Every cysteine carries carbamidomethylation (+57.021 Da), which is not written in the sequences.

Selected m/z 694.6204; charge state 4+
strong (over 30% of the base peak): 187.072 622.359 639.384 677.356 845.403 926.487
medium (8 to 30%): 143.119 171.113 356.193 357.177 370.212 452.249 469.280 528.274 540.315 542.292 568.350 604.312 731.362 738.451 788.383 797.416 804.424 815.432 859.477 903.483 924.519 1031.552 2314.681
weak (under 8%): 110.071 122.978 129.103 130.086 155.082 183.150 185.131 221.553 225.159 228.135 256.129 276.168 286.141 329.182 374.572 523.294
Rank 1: VAVNALAVGEPGTASKPASPIGGPTQEEK
Reliability: fairly high, 90%
Modifications: none; Formula: C120H199N33O42; Error: +2.7 ppm; Matched intensity: 65%; Bond coverage: 9 of 28; From protein: E1A-binding protein p400 (EP400, Q96L91); Organism: Homo sapiens; Observed mass: 2774.452 Da; Order not shown by the fragments: V1-A2, V3-L6, G9-E10, P11-S19, P20-I21, P24-K29
Matched peaks: 129.103 y1-18; 130.086 y1-17; 143.119 a2; 155.082 internal PG; 171.113 b2; 185.131 internal AL; 187.072 internal GE; 228.135 internal AVG; 256.129 internal PGT; 286.141 internal VGE; 356.193 internal AVNA; 357.177 y6-18^2; 370.212 internal NALA; 523.294 internal PASPIG; 528.274 y10^2; 542.292 internal PGTASK; 568.350 b6; 622.359 b7-17; 639.384 b7; 731.362 y6; 738.451 b8; 788.383 y7; 845.403 y8; 924.519 b10; 926.487 y19^2

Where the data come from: Organism(s): Homo sapiens. The proteins were cleaved with trypsin. Spectra were acquired by HCD fragmentation.